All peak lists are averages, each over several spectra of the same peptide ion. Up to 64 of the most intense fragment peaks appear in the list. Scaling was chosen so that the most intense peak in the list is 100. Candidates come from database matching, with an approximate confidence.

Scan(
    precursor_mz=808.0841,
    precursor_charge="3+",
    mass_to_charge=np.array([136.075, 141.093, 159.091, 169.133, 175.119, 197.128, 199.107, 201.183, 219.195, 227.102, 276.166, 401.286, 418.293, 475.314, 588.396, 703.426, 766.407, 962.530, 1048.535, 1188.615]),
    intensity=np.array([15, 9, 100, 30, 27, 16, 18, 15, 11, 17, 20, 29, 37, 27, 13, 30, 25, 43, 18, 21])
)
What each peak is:
175.119  y(1)
401.286  y(3)
766.407  y(6)
962.530  y(8)
1188.615  y(10)
418.293  b(1)
475.314  b(2)
588.396  b(3)
703.426  b(4)
1048.535  b(7)
169.133  internal PV-CO
197.128  internal PV
199.107  internal PE-CO
227.102  internal PE
136.075  Imm-Y
159.091  Imm-W
Match: (itraq8)-LGLDC(cam)ANWPEPVYSDLLR
Estimated confidence: confident, 99%
Chemical formula: C102[13C]7H168N27[15N]O32S
Share of listed intensity explained: 89%
Order taken from the database: C5-N7, P9-E10, P11-V12, Y13-D15

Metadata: Organism of origin: Arabidopsis thaliana. How were the ions fragmented? By HCD.